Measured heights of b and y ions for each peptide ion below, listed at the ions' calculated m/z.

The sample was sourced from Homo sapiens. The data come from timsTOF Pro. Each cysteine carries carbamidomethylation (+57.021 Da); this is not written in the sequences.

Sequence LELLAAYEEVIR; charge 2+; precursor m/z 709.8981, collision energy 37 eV
• mz[243.134] = 955 "b(2)"
• mz[288.203] = 496 "y(2)"
• mz[356.218] = 827 "b(3)"
• mz[469.302] = 1000 "b(4)"
• mz[540.339] = 617 "b(5)"
• mz[645.357] = 797 "y(5)"
• mz[808.420] = 496 "y(6)"
• mz[879.457] = 985 "y(7)"
• mz[950.494] = 744 "y(8)"
• mz[1063.578] = 744 "y(9)"
• mz[1176.662] = 263 "y(10)"

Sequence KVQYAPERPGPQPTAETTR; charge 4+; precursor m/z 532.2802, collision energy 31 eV
• mz[276.167] = 431 "y(2)"
• mz[356.229] = 646 "b(3)"
• mz[377.214] = 464 "y(3)"
• mz[506.257] = 287 "y(4)"
• mz[519.293] = 321 "b(4)"
• mz[563.804] = 773 "b(10)++"
• mz[577.294] = 1000 "y(5)"
• mz[590.330] = 481 "b(5)"
• mz[676.359] = 552 "b(12)++"
• mz[678.342] = 762 "y(6)"
• mz[775.394] = 503 "y(7)"
• mz[775.410] = 547 "b(14)++"
• mz[875.450] = 481 "b(16)++"
• mz[903.453] = 370 "y(8)"
• mz[1000.506] = 254 "y(9)"

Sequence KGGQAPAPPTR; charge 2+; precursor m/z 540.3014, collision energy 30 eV
• mz[442.241] = 611 "b(5)"
• mz[470.272] = 486 "y(4)"
• mz[539.294] = 625 "b(6)"
• mz[541.309] = 271 "y(5)"
• mz[610.331] = 611 "b(7)"
• mz[638.362] = 1000 "y(6)"
• mz[709.399] = 979 "y(7)"
• mz[837.458] = 562 "y(8)"
• mz[894.479] = 729 "y(9)"
• mz[951.501] = 76 "y(10)"

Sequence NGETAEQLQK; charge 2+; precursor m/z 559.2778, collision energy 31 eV
• mz[388.255] = 571 "y(3)"
• mz[516.314] = 448 "y(4)"
• mz[645.357] = 1000 "y(5)"
• mz[716.394] = 686 "y(6)"
• mz[817.441] = 924 "y(7)"
• mz[843.384] = 562 "b(8)"
• mz[946.484] = 505 "y(8)"

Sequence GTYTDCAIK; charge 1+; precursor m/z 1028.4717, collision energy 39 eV
• mz[491.265] = 1000 "y(4)"
• mz[698.245] = 671 "b(6)"
• mz[707.339] = 596 "y(6)"
• mz[769.282] = 640 "b(7)"
• mz[882.366] = 311 "b(8)"

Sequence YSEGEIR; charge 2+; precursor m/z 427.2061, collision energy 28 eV
• mz[251.103] = 282 "b(2)"
• mz[288.203] = 299 "y(2)"
• mz[474.267] = 308 "y(4)"
• mz[603.310] = 643 "y(5)"
• mz[690.342] = 1000 "y(6)"

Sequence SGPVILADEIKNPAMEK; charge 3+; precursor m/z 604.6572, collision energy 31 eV
• mz[276.155] = 697 "y(2)"
• mz[567.350] = 732 "b(6)"
• mz[575.286] = 1000 "y(5)"
• mz[587.792] = 1000 "y(10)++"
• mz[623.311] = 909 "y(11)++"
• mz[679.853] = 605 "y(12)++"
• mz[689.329] = 605 "y(6)"
• mz[736.395] = 965 "y(13)++"
• mz[785.929] = 697 "y(14)++"
• mz[817.424] = 852 "y(7)"
• mz[834.455] = 669 "y(15)++"
• mz[930.508] = 296 "y(8)"
• mz[1174.577] = 63 "y(10)"

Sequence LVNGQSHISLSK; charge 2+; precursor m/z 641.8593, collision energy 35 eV
• mz[213.160] = 603 "b(2)"
• mz[327.203] = 413 "b(3)"
• mz[434.261] = 667 "y(4)"
• mz[547.345] = 587 "y(5)"
• mz[684.404] = 580 "y(6)"
• mz[736.374] = 698 "b(7)"
• mz[771.436] = 754 "y(7)"
• mz[899.495] = 707 "y(8)"
• mz[936.490] = 460 "b(9)"
• mz[956.516] = 1000 "y(9)"
• mz[1049.574] = 175 "b(10)"
• mz[1070.559] = 992 "y(10)"
• mz[1169.627] = 500 "y(11)"

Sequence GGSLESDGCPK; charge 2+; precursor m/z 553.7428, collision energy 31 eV
• mz[244.166] = 701 "y(2)"
• mz[461.218] = 811 "y(4)"
• mz[576.245] = 402 "y(5)"
• mz[646.268] = 226 "b(7)"
• mz[663.277] = 1000 "y(6)"
• mz[792.319] = 909 "y(7)"
• mz[905.403] = 884 "y(8)"
• mz[992.435] = 360 "y(9)"

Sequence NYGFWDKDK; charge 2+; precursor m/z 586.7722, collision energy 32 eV
• mz[262.140] = 443 "y(2)"
• mz[335.135] = 682 "b(3)"
• mz[390.235] = 453 "y(3)"
• mz[482.203] = 184 "b(4)"
• mz[505.262] = 259 "y(4)"
• mz[668.283] = 174 "b(5)"
• mz[691.341] = 1000 "y(5)"
• mz[838.409] = 388 "y(6)"
• mz[895.431] = 488 "y(7)"
• mz[1058.494] = 343 "y(8)"

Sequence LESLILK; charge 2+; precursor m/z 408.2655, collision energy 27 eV
• mz[243.134] = 412 "b(2)"
• mz[260.197] = 243 "y(2)"
• mz[330.166] = 468 "b(3)"
• mz[373.281] = 528 "y(3)"
• mz[443.250] = 1000 "b(4)"
• mz[556.334] = 300 "b(5)"
• mz[702.440] = 809 "y(6)"